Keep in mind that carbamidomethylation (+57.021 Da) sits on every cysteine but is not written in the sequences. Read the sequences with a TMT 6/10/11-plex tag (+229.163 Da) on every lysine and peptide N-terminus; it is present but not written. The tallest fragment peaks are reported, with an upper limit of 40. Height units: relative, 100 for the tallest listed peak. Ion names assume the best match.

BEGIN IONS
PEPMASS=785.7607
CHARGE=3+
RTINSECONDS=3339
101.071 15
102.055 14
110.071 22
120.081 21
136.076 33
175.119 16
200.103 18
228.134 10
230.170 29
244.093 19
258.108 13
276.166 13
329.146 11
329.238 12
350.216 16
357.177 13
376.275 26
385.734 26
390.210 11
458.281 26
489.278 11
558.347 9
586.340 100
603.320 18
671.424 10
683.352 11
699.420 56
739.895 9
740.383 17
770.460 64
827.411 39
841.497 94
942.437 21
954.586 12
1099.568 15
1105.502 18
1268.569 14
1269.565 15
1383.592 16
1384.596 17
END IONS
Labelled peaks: 101.07 -> Q immonium, 102.06 -> E immonium, 120.08 -> F immonium, 175.12 -> y1, 230.17 -> whole tag, 683.35 -> b7²⁺, 739.90 -> b8²⁺
Top hit: DEKEFEELVSFIQQR
Confidence: 60%
Likely co-fragmented peptide: VEQIAAIAQELNELDYYDSHNVNTR, charge 4, m/z 784.40; its peaks: 276.17 -> y2, 390.21 -> y3, 458.28 -> b2, 489.28 -> y4, 586.34 -> b3, 603.32 -> y5, 699.42 -> b4, 740.38 -> y6, 770.46 -> b5, 827.41 -> y7, 841.50 -> b6, 942.44 -> y8, 954.59 -> b7, 1105.50 -> y9, 1268.57 -> y10, 1383.59 -> y11

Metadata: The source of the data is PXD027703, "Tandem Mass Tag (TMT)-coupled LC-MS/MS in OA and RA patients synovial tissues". Taxon: Homo sapiens. The sample: run type: fraction series; material: synovial tissue; mixed groups: rheumatoid arthritis pools and osteoarthritis pools; extract: high pH reversed-phase peptide fraction. The digestion used trypsin. For these measurements the instrument was Q Exactive and fragmentation was done by HCD.